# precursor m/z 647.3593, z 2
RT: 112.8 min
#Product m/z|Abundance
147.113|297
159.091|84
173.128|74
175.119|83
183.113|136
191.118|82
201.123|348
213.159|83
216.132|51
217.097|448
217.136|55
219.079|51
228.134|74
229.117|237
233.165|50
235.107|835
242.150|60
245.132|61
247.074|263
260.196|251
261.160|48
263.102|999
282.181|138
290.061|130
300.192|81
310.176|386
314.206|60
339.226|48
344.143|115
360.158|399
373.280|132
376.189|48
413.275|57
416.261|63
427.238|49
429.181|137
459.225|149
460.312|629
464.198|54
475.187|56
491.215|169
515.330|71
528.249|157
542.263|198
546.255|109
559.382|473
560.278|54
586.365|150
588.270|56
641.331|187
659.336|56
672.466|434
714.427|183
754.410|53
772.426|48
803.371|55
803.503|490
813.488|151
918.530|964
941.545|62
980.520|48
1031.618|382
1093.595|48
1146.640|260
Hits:
1. FDIDMLVSLLK (prob. 0.99)
Modifications: none
Formula: C60H100N12O17S
Explained intensity: 71%
Cleavages seen: 10 of 10
Protein: Mitochondrial assembly of ribosomal large subunit 1 (Malsu1, D3ZZ37)
Species: Rattus norvegicus
Order not fixed by the main ion series: none
Peak identities: y1 +K (147.11), y2 +L (260.20), y3 +L (373.28), y4 +S (460.31), y5 +V (559.38), y6 +L (672.47), y7 +M (803.50), y8 +D (918.53), y9 +I (1031.62), y10 +D (1146.64), b2 +FD (263.10), b3 +I (376.19), b4 +D (491.22), a2 (235.11), int(SL-CO) (173.13), int(SL-H2O) (183.11), int(SL) (201.12), int(LV) (213.16), int(ML-CO) (217.14), int(DM-CO) (219.08), int(DI) (229.12), int(ML) (245.13), int(DM) (247.07), int(LVS-H2O) (282.18), int(LVS) (300.19), int(SLL) (314.21), int(DID) (344.14), int(IDM) (360.16), int(LVSL) (413.28), int(DMLV) (459.23), int(DIDM) (475.19)

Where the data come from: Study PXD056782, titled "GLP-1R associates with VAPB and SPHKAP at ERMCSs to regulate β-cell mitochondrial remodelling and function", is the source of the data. Sample organism: Rattus norvegicus. The sample: material: beta cell line (insulinoma cells); extract: anti-FLAG co-immunoprecipitate, on-bead tryptic digest. Proteins were subjected to digestion with trypsin. The fragmentation method was HCD, and the measurements were made on Q Exactive.